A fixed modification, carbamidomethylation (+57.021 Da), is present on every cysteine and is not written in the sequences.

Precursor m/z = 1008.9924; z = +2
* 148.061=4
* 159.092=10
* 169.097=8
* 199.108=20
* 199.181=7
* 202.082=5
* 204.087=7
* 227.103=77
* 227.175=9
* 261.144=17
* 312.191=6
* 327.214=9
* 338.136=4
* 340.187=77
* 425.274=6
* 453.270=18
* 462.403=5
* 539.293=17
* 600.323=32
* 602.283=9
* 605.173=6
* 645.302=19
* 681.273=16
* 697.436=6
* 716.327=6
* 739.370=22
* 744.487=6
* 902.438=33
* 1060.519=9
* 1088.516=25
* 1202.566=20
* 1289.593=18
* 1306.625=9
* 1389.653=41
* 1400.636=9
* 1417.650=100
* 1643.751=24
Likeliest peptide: LGRPDAEYWNSQPEILE
Posterior probability: 0.99
Next best: none
PTMs: none; Chemical formula: C90H133N23O30; Calculated monoisotopic mass: 2015.9589 Da; Error: +5.6 ppm; Matched intensity: 87%; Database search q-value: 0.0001; Residues whose order the peaks leave open: L1-R3, P4-D5, A6-E7, P13-E14
Matched peaks:
- y1, 148.061
- y2, 261.144
- y5, 600.323
- b3, 327.214
- b5, 539.293
- b7, 739.370
- b8, 902.438
- b9, 1088.516
- b10, 1202.566
- b11, 1289.593
- b11²⁺, 645.302
- b12, 1417.650
- b14, 1643.751
- b12-NH3, 1400.636
- a9, 1060.519
- a12, 1389.653
- PE-CO internal, 199.108
- IL-CO internal, 199.181
- NS internal, 202.082
- PE internal, 227.103
- IL internal, 227.175
- PEI internal, 340.187
- PEIL internal, 453.270
- immonium W, 159.092

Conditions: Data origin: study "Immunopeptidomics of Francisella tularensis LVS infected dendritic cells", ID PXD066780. The peptides were not produced by a protease digestion step. Instrument used: Q Exactive.